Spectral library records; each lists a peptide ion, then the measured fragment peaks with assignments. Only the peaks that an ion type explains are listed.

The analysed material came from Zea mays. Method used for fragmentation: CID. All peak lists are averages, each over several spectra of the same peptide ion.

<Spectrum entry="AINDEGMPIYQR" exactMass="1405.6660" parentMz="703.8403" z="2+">
<ms2>
<p x="303.171" h="417" ann="y2"/>
<p x="359.112" h="426" ann="NDE internal"/>
<p x="414.191" h="677" ann="b4"/>
<p x="416.134" h="567" ann="NDEG internal"/>
<p x="466.233" h="1250" ann="y3"/>
<p x="515.239" h="540" ann="a5"/>
<p x="526.206" h="391" ann="b5-NH3"/>
<p x="543.234" h="584" ann="b5"/>
<p x="579.316" h="511" ann="y4"/>
<p x="582.243" h="402" ann="b6-H2O"/>
<p x="600.253" h="859" ann="b6"/>
<p x="611.771" h="539" ann="y10^2"/>
<p x="659.340" h="448" ann="y5-NH3"/>
<p x="676.367" h="9999" ann="y5"/>
<p x="695.323" h="612" ann="precursor-NH3^2"/>
<p x="713.284" h="366" ann="b7-H2O"/>
<p x="714.267" h="623" ann="b7-NH3"/>
<p x="731.293" h="916" ann="b7"/>
<p x="807.406" h="1327" ann="y6"/>
<p x="864.427" h="4834" ann="y7"/>
<p x="993.471" h="2281" ann="y8"/>
<p x="1108.494" h="1532" ann="y9"/>
<p x="1222.535" h="1622" ann="y10"/>
</ms2>
</Spectrum>
Probability: 0.99

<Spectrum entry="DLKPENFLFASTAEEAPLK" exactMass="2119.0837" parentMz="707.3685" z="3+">
<ms2>
<p x="357.243" h="2356" ann="y3"/>
<p x="422.706" h="1305" ann="b7^2"/>
<p x="428.279" h="1691" ann="y4"/>
<p x="479.248" h="2162" ann="b8^2"/>
<p x="552.781" h="1872" ann="b9^2"/>
<p x="557.321" h="1866" ann="y5"/>
<p x="588.300" h="1678" ann="b10^2"/>
<p x="601.289" h="1450" ann="PENFL internal"/>
<p x="686.362" h="5185" ann="y6"/>
<p x="697.341" h="5327" ann="b6"/>
<p x="757.398" h="7338" ann="y7"/>
<p x="827.389" h="1361" ann="b7-NH3"/>
<p x="844.409" h="9999" ann="b7"/>
<p x="940.470" h="1213" ann="b8-NH3"/>
<p x="945.477" h="7695" ann="y9"/>
<p x="957.490" h="7167" ann="b8"/>
<p x="1016.512" h="4729" ann="y10"/>
<p x="1104.559" h="1551" ann="b9"/>
<p x="1163.580" h="3098" ann="y11"/>
</ms2>
</Spectrum>
Probability: 0.99

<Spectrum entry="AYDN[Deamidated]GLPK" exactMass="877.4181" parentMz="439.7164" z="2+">
<ms2>
<p x="244.160" h="3159" ann="y2"/>
<p x="414.262" h="1243" ann="y4"/>
<p x="626.315" h="926" ann="y6-H2O"/>
<p x="644.316" h="9999" ann="y6"/>
<p x="807.380" h="4148" ann="y7"/>
</ms2>
</Spectrum>
Probability: 0.99

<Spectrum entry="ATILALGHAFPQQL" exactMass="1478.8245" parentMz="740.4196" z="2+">
<ms2>
<p x="226.115" h="920" ann="PQ internal"/>
<p x="268.161" h="1488" ann="b3-H2O"/>
<p x="286.172" h="780" ann="b3"/>
<p x="354.171" h="1514" ann="PQQ internal"/>
<p x="355.169" h="824" ann="PQQ internal 13C"/>
<p x="370.202" h="1544" ann="y3-H2O"/>
<p x="452.279" h="1361" ann="b5-H2O"/>
<p x="468.234" h="2073" ann="y4-NH3"/>
<p x="470.293" h="1617" ann="b5"/>
<p x="485.264" h="6357" ann="y4"/>
<p x="583.378" h="1171" ann="b6"/>
<p x="749.455" h="1005" ann="a8"/>
<p x="777.451" h="1643" ann="b8"/>
<p x="820.491" h="897" ann="a9"/>
<p x="823.414" h="1333" ann="y7-NH3"/>
<p x="840.422" h="923" ann="y7"/>
<p x="848.493" h="3571" ann="b9"/>
<p x="849.486" h="1846" ann="b9 13C"/>
<p x="897.439" h="2646" ann="y8"/>
<p x="967.560" h="877" ann="a10"/>
<p x="968.561" h="1015" ann="a10 13C"/>
<p x="995.555" h="9999" ann="b10"/>
<p x="1010.525" h="1318" ann="y9"/>
<p x="1081.568" h="2922" ann="y10"/>
<p x="1092.612" h="768" ann="b11"/>
<p x="1194.641" h="1112" ann="y11"/>
<p x="1220.662" h="1983" ann="b12"/>
</ms2>
</Spectrum>
Probability: 0.99

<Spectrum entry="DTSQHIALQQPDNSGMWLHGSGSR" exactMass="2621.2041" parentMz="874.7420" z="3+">
<ms2>
<p x="406.196" h="2534" ann="y4"/>
<p x="463.217" h="8994" ann="y5"/>
<p x="569.226" h="5926" ann="b5"/>
<p x="587.778" h="5024" ann="y11^2"/>
<p x="600.274" h="5160" ann="y6"/>
<p x="644.784" h="6141" ann="y12^2"/>
<p x="713.365" h="3314" ann="y7"/>
<p x="750.837" h="3178" ann="y14^2"/>
<p x="866.418" h="2780" ann="b8"/>
<p x="868.717" h="2216" ann="precursor-H2O^3"/>
<p x="869.054" h="4170" ann="precursor-NH3^3"/>
<p x="869.399" h="9999" ann="precursor-NH3^3 13C"/>
<p x="899.441" h="4812" ann="y8"/>
<p x="955.407" h="3283" ann="b17^2"/>
<p x="970.933" h="2946" ann="y18^2"/>
<p x="971.442" h="5317" ann="y18^2 13C"/>
<p x="994.483" h="4307" ann="b9"/>
<p x="1122.531" h="2092" ann="b10"/>
<p x="1123.532" h="2856" ann="b10 13C"/>
</ms2>
</Spectrum>
Probability: 0.99